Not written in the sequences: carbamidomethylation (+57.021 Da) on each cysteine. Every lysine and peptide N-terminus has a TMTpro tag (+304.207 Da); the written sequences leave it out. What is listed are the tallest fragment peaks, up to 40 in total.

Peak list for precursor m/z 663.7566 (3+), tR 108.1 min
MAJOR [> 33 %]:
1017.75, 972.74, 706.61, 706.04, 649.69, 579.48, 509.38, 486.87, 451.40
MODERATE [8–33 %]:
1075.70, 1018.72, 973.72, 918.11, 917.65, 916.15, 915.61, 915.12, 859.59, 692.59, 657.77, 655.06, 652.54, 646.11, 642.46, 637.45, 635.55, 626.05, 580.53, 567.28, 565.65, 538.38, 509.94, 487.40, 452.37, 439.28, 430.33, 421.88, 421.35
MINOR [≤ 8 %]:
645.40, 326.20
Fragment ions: {"451.40": "y1", "579.48": "y2", "692.59": "y3", "1017.75": "y6", "509.38": "y6^2", "645.40": "b4", "859.59": "b6", "430.33": "b6^2", "972.74": "b7", "486.87": "b7^2", "649.69": "b10^2", "706.04": "b11^2", "421.35": "b6-H2O^2", "452.37": "y1 isotope", "580.53": "y2 isotope", "973.72": "b7 isotope", "1018.72": "y6 isotope"}
Shortlist:
* VLGATLLPDLIQK (99%)
Modifications: only the fixed ones; Molecular formula: C80[13C]14H163N17[15N]4O24; Calculated monoisotopic mass: 1988.2531 Da; Error: -2.6 ppm; Bond coverage: 6 of 12; From protein: Puromycin-sensitive aminopeptidase (NPEPPS, P55786); Measured neutral mass: 1988.248 Da

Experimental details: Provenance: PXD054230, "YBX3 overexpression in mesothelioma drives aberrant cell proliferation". Derived from Homo sapiens. Recorded for this sample: material: cultured cells; extract: OOPS interface (RNA-bound proteins); mixed conditions: mesothelioma patient-derived cell lines 7T, 8T, 13T and healthy primary control cells. Proteolytic enzyme: trypsin. Instrument: Orbitrap Fusion Lumos (fragmentation by CID). The fragment scans are low resolution (about ±0.5 m/z).